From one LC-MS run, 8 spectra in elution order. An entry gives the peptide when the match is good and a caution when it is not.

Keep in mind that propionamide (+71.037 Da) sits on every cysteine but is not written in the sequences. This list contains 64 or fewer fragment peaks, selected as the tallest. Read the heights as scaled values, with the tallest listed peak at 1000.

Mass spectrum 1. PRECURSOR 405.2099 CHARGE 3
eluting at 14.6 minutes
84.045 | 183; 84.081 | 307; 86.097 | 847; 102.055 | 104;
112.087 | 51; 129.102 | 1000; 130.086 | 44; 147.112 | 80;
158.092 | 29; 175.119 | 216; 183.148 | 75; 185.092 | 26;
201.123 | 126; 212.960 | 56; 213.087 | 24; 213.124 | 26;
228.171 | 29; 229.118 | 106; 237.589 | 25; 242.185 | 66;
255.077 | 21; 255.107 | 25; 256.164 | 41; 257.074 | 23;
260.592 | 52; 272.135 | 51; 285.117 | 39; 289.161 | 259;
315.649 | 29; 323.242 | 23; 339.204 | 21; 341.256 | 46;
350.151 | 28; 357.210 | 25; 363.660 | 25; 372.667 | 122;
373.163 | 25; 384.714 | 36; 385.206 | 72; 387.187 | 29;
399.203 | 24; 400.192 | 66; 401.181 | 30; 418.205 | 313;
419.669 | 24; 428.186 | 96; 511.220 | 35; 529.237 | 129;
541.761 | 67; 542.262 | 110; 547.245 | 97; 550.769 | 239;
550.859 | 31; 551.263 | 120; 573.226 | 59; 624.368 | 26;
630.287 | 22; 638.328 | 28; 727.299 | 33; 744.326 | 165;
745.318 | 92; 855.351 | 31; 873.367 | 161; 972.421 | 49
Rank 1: IKVENT[Dehydrated]EENR
Match probability: 65%
Next best: IKVENTE[Dehydrated]ENR (confidence 25%)
Assigned peaks, assuming the first: y1 +R 175.119, y2 +N 289.161, y3 +E 418.205, y4 +E 547.245, y5 +T[Dehydrated] 630.287, y5 2+ 315.649, y6 +N 744.326, y6 2+ 372.667, y7 +E 873.367, y9 2+ +KV 550.769, b2 +IK 242.185, b3 +V 341.256, y1-NH3 158.092, y2-NH3 272.135, y3-H2O 400.192, y3-NH3 401.181, y4-H2O 529.237, y6-NH3 727.299, y6-H2O 2+ 363.660, y7-H2O 855.351, y7-H2O 2+ 428.186, y9-H2O 2+ 541.761, y9-NH3 2+ 542.262, b3-H2O 323.242, p-H2O 3+ 399.203, internal T[Dehydrated]E-CO 185.092, internal VE-CO 201.123, internal T[Dehydrated]E 213.087, internal KV 228.171, internal VE 229.118, internal KVE-H2O 339.204, internal KVE 357.210, E-H2O immonium 84.045, K-NH3 immonium 84.081, L/I immonium 86.097, E immonium 102.055, R-NH3 immonium 112.087

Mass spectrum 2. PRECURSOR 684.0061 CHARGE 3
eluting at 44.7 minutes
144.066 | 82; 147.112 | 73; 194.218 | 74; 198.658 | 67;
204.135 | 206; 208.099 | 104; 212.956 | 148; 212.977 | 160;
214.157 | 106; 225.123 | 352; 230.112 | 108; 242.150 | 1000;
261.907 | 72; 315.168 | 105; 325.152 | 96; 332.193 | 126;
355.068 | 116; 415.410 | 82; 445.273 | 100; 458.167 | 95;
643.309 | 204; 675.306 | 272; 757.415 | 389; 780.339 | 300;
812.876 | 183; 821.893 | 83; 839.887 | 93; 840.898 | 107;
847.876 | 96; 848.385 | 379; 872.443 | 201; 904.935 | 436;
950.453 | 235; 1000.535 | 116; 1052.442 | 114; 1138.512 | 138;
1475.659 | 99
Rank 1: unidentified

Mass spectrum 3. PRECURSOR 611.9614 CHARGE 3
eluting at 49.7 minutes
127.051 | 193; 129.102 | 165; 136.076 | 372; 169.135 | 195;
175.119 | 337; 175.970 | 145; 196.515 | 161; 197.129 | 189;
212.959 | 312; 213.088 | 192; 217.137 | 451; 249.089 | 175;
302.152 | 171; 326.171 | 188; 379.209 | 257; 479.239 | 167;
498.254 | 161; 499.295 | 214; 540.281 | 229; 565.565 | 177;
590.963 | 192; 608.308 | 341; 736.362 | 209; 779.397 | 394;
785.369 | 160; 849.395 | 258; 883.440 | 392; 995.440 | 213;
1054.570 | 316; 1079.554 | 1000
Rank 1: M[Oxidation]EGNLGHPVFQTQFGR
Match probability: 90%
Assigned peaks: y1 +R 175.119, y3 +FG 379.209, y5 +TQ 608.308, y6 +Q 736.362, y7 +F 883.440, y9 +PV 1079.554, y9 2+ 540.281, y14 2+ 779.397, b2-CH4SO 213.088, a2 249.089, internal PV 197.129

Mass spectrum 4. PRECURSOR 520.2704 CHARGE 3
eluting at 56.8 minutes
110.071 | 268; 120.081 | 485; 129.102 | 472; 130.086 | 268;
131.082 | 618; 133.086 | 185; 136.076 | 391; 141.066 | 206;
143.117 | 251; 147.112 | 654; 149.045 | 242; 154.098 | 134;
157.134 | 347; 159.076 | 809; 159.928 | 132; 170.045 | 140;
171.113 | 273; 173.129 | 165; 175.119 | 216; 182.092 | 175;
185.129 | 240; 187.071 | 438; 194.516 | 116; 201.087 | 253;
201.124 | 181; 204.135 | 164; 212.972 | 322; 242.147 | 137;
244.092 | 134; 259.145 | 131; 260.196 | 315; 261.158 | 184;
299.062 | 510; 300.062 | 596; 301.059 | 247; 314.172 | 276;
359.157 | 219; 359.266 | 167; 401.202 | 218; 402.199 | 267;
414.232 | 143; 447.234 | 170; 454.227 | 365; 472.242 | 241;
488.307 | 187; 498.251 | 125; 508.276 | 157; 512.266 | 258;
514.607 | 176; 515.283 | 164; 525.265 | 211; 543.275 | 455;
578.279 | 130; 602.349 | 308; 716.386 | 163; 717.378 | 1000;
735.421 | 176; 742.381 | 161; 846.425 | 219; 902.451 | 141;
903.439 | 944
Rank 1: ASAELALGEN[Deamidated]NEVLK
Match probability: 90%
Next best: ASAELALGENN[Deamidated]EVLK (confidence 5%)
Assigned peaks, assuming the first: y1 +K 147.112, y2 +L 260.196, y3 +V 359.266, y4 +E 488.307, y5 +N 602.349, y6 +N[Deamidated] 717.378, y7 +E 846.425, y8 +G 903.439, b2 +AS 159.076, b4 +AE 359.157, b5 +L 472.242, b6 +A 543.275, y1-H2O 129.102, y1-NH3 130.086, b2-H2O 141.066, b5-H2O 454.227, b6-H2O 525.265, a2 131.082, a6 515.283, internal LG-CO 143.117, internal LA-CO 157.134, internal LG 171.113, internal LA 185.129, internal GE 187.071, internal AE 201.087, internal NE 244.092, internal AEL 314.172, internal SAEL 401.202

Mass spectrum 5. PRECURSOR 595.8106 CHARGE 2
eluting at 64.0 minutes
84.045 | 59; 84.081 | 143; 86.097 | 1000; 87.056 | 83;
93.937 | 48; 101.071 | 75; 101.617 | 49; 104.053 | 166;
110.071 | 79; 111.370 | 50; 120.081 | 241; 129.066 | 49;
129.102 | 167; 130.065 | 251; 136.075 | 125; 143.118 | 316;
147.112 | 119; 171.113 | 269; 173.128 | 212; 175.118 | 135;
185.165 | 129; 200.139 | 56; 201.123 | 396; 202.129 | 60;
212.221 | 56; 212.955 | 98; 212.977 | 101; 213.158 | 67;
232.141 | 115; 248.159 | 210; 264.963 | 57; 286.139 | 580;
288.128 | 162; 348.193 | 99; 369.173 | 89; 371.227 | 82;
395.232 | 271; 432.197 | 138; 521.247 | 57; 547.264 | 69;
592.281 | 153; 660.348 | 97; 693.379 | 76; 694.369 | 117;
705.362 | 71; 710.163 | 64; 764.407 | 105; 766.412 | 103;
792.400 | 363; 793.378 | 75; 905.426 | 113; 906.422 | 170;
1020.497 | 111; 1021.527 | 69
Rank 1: VADISLAAW[Dioxidation]GR
Match probability: 85%
Assigned peaks: y1 +R 175.118, y2 +G 232.141, y4 +AW[Dioxidation] 521.247, y5 +A 592.281, y6 +L 705.362, y7 +S 792.400, y9 +DI 1020.497, b2 +VA 171.113, b3 +D 286.139, y3-H2O 432.197, y5-NH3 2+ 288.128, a2 143.118, internal IS-CO 173.128, internal IS 201.123, L/I immonium 86.097

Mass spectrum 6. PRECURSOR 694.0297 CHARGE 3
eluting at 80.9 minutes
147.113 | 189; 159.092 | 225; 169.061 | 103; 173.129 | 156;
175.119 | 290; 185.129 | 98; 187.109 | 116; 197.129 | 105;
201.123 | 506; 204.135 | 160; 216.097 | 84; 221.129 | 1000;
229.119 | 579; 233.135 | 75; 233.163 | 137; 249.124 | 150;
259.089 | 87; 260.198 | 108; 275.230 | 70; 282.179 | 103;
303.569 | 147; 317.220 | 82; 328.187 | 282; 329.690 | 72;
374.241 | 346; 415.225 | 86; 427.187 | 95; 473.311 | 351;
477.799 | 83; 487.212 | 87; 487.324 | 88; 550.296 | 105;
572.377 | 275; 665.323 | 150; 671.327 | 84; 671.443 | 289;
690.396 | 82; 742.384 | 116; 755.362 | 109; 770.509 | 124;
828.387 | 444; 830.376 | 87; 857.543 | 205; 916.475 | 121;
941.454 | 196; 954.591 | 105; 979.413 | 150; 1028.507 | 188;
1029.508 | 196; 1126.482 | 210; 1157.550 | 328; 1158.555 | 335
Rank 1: TFYGLH[Oxidation]EDFPSVVVVGLGK
Match probability: 65%
Assigned peaks: y1 +K 147.113, y2 +G 204.135, y3 +L 317.220, y4 +G 374.241, y5 +V 473.311, y6 +V 572.377, y7 +V 671.443, y8 +V 770.509, y9 +S 857.543, y10 +P 954.591, y10 2+ 477.799, y17 2+ 916.475, b2 +TF 249.124, b8 979.413, b9 +F 1126.482, y2-NH3 187.109, a2 221.129

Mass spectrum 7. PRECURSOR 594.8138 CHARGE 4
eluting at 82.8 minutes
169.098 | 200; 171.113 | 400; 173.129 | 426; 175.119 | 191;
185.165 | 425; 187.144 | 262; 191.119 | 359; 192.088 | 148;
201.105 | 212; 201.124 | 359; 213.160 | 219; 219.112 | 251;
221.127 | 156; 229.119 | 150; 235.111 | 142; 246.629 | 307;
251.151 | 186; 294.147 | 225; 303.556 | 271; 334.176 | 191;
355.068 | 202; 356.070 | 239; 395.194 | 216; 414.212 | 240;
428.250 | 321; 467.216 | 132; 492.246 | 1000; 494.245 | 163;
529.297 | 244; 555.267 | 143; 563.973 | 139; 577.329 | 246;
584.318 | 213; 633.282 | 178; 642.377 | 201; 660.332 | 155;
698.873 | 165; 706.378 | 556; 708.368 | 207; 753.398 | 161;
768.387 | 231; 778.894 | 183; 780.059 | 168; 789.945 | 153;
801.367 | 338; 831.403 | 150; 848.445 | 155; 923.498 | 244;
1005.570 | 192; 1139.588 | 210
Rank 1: GIYLHPELFSIDNGLLTPTM[Oxidation]K via the M+1 peak
Match probability: 90%
Assigned peaks: y2 +M[Oxidation]K 294.147, y3 +T 395.194, y4 +P 492.246, y4 2+ 246.629, y6 +LT 706.378, b2 +GI 171.113, b3 +Y 334.176, b5 +LH 584.318, b8 +PEL 923.498, b14 2+ 778.894, y4-CH4SO 428.250, y5-CH4SO 529.297, y6-CH4SO 642.377, b10-H2O 1139.588, internal YLH 414.212

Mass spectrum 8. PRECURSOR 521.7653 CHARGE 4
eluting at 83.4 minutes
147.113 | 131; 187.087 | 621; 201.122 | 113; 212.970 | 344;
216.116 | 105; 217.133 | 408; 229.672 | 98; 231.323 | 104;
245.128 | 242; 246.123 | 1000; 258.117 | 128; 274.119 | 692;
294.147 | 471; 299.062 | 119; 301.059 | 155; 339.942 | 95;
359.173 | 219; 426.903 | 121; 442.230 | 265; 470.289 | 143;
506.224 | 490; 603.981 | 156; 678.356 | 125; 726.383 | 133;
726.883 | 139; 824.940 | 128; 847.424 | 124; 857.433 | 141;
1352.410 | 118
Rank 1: SWPFNPHEIKDLLPDM[Oxidation]K via the M+1 peak
Match probability: 85%
Assigned peaks: y1 +K 147.113, y2 +M[Oxidation] 294.147, y4 +PD 506.224, y7 +DLL 847.424, y12 2+ 726.383, y15 3+ +PFN 603.981, b2 +SW 274.119, y4-CH4SO 442.230, a2 246.123, internal PF-CO 217.133, internal PF 245.128, internal PFN 359.173, y12 2+ iso1 726.883

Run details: The sample analysed here came from Bos taurus. Enzymatic digestion was performed using trypsin. Data acquired on Q Exactive HF.